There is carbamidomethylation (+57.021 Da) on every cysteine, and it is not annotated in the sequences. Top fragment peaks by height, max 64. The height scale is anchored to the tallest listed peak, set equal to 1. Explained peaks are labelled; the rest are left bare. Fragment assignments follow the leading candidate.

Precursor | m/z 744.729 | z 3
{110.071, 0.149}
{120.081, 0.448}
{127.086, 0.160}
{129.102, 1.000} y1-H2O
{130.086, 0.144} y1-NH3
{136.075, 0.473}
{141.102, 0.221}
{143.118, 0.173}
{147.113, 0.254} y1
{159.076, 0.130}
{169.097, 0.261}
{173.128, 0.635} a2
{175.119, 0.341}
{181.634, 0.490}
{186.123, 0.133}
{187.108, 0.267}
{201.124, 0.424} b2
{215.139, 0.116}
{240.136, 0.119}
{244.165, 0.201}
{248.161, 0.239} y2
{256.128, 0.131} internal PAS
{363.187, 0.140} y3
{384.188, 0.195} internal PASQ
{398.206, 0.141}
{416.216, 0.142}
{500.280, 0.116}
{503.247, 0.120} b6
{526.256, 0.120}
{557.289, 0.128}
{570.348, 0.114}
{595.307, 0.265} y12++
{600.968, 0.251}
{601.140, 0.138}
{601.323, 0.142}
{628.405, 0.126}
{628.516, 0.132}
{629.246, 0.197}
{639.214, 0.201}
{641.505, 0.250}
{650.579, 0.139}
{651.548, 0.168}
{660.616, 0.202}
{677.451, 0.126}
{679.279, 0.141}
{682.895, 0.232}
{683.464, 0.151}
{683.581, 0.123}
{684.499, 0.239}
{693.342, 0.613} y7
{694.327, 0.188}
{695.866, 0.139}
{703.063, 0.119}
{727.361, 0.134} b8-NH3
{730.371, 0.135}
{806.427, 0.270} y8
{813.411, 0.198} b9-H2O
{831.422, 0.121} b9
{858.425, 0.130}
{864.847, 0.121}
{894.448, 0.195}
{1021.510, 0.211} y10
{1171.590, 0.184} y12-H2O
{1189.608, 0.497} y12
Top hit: TVTSGGIQSVLPASQLGSSVDTK [90%]
Modified residues: none
Molecular formula: C94H162N26O36
Intensity explained: 41%
Backbone bonds with an ion: 10 of 22
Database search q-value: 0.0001
Taxon: Mus musculus
Measured neutral mass: 2231.165 Da

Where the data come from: Sampled organism(s): Mus musculus. Protease: trypsin. Spectra from Orbitrap Eclipse, fragmentation method HCD.